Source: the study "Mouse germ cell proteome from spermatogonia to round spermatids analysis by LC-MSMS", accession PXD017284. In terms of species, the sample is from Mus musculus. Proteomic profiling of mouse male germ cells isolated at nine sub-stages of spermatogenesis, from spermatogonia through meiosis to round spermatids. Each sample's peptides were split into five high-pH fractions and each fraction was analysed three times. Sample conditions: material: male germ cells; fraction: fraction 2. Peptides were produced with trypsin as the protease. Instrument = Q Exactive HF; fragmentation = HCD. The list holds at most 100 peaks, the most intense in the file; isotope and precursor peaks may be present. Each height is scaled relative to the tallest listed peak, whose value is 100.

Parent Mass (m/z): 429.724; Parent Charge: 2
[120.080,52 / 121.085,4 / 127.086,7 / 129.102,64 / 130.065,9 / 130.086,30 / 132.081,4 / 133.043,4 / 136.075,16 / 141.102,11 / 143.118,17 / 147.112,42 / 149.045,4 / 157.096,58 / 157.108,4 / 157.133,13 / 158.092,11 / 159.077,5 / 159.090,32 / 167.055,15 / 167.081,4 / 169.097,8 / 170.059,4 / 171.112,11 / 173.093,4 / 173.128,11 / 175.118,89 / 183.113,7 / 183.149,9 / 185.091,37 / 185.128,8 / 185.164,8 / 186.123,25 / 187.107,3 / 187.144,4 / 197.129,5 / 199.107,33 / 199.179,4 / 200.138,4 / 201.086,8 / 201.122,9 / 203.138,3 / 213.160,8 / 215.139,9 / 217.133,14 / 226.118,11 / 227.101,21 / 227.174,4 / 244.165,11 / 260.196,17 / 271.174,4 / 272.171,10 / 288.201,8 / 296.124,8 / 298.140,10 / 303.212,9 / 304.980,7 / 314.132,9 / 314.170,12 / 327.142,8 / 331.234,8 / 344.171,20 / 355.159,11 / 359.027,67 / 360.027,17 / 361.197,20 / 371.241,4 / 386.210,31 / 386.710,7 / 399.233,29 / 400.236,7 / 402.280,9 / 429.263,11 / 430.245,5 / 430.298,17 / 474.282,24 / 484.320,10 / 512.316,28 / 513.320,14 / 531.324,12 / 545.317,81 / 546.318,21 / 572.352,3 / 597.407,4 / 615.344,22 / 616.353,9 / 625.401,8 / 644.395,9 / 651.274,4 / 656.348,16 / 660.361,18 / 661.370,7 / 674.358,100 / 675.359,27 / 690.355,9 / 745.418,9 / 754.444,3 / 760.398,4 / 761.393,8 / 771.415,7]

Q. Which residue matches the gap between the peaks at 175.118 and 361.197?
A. That is a gap of 186.079, so it matches tryptophan (W) (residue mass 186.079).

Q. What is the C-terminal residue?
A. Arginine, written R.

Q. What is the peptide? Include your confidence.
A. SPEALWR
Confidence in the match: almost certain

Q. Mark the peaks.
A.
175.118  y(1)+
361.197  y(2)+
474.282  y(3)+
545.317  y(4)+
674.358  y(5)+
771.415  y(6)+
386.210  y(6)++
185.091  b(2)+
314.132  b(3)+
157.108  y(1)-H2O+
158.092  y(1)-NH3+
344.171  y(2)-NH3+
656.348  y(5)-H2O+
167.081  b(2)-H2O+
296.124  b(3)-H2O+
157.096  a(2)+
298.140  PEA internal
314.170  EAL internal
159.090  W immonium
386.710  y(6)++ 13C
546.318  y(4)+ 13C
675.359  y(5)+ 13C